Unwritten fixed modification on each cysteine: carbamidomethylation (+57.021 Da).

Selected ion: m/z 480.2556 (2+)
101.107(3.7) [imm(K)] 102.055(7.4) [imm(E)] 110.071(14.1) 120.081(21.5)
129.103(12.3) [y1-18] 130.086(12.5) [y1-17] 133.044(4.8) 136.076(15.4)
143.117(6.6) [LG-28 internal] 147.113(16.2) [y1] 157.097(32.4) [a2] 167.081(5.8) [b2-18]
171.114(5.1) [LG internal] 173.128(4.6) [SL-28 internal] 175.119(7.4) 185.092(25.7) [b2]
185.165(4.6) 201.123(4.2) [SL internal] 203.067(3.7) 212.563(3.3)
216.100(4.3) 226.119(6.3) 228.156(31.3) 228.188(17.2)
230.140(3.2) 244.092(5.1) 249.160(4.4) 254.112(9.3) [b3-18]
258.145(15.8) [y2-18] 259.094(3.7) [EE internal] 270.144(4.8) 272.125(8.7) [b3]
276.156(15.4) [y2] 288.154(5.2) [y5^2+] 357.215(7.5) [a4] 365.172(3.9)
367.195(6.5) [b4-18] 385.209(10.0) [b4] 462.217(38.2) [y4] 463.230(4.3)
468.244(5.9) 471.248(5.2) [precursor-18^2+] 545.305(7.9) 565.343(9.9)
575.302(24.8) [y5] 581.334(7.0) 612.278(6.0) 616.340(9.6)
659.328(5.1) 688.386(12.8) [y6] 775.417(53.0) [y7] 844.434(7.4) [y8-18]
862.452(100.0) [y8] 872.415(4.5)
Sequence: PSSLLGEEK
Match probability: 99%
Mods: none; Elemental formula: C41H70N10O16; Precursor error: -0.5 ppm; Backbone bonds with an ion: 7 of 8; Observed mass: 958.497 Da; Order not fixed by the main ion series: G6-E7

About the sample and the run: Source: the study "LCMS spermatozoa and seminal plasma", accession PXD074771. Biological source: Equus caballus. Paired proteomic comparison of seminal plasma and spermatozoa fractions obtained from the same ejaculates of adult stallions. The aim is to compare abundance-based functional specialization between the two semen compartments. Conditions of this sample: material: spermatozoa (semen pellet). Digestion protease: trypsin. Recorded with HCD fragmentation (instrument: Q Exactive HF).